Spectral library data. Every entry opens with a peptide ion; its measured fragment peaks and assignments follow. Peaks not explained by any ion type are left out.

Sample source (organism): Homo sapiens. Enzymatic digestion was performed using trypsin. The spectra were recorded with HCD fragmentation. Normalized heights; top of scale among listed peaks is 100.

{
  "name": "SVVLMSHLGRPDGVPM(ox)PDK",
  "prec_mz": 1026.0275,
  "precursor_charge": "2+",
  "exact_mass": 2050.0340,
  "ms2": [[147.113, 12.5, "y1"], [159.113, 23.8, "a2"], [187.108, 32.9, "b2"], [213.087, 6.9, "internal-PD"], [213.160, 6.9, "internal-VL"], [245.095, 19.6, "internal-PM(ox)"], [262.140, 10.4, "y2"], [286.176, 68.1, "b3"], [341.182, 17.1, "y3-18"], [359.192, 100.0, "y3"], [399.259, 28.7, "b4"], [442.229, 9.2, "y4-64"], [539.282, 46.8, "y5-64"], [603.280, 43.8, "y5"], [695.373, 11.7, "y7-64"], [724.889, 17.3, "b14(2+)"], [726.397, 7.7, "a7"], [736.380, 8.2, "b7-18"], [754.391, 10.1, "b7"], [846.930, 9.7, "b16(2+)"], [867.471, 8.0, "b8"], [994.024, 42.8, "precursor-64(2+)"], [1080.598, 15.7, "b10"], [1120.572, 22.1, "y11-64"], [1184.575, 9.6, "y11"], [1233.657, 14.1, "y12-64"], [1292.676, 34.0, "b12"], [1349.695, 11.9, "b13"], [1370.714, 11.5, "y13-64"], [1420.772, 48.2, "a14"], [1448.767, 42.4, "b14"], [1457.749, 20.5, "y14-64"], [1521.745, 9.9, "y14"], [1588.788, 12.3, "y15-64"], [1628.859, 15.1, "b16-64"]]
}
How sure: secure, 99%

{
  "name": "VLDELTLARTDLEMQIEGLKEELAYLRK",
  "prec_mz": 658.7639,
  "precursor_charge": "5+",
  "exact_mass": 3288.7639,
  "ms2": [[101.072, 11.2, "imm. Q"], [102.056, 12.6, "imm. E"], [104.053, 17.7, "imm. M"], [129.102, 22.3, "y1-18"], [185.165, 100.0, "a2"], [213.160, 33.3, "b2"], [215.140, 12.2, "internal-LT"], [217.082, 39.3, "internal-TD"], [229.119, 13.8, "internal-LD"], [245.077, 57.1, "internal-DE"], [260.107, 11.3, "internal-MQ"], [328.187, 9.7, "b3"], [358.161, 24.3, "internal-LDE"], [575.336, 14.3, "y9(2+)"], [579.362, 18.9, "y4"], [650.399, 23.5, "y5"], [660.388, 36.1, "y11(2+)"], [715.904, 14.4, "y12-18(2+)"], [724.910, 44.8, "y12(2+)"], [763.485, 13.3, "y6"], [781.452, 52.8, "y13(2+)"], [836.117, 16.6, "y21(3+)"], [836.969, 21.8, "y14-17(2+)"], [845.481, 17.5, "y14(2+)"], [873.811, 31.1, "y22(3+)"], [892.526, 16.4, "y7"], [907.493, 62.4, "y23(3+)"], [911.001, 16.8, "y15(2+)"], [945.188, 37.0, "y24(3+)"], [1021.567, 34.8, "y8"], [1149.666, 15.9, "y9"], [1319.776, 9.8, "y11"]]
}
How sure: secure, 99%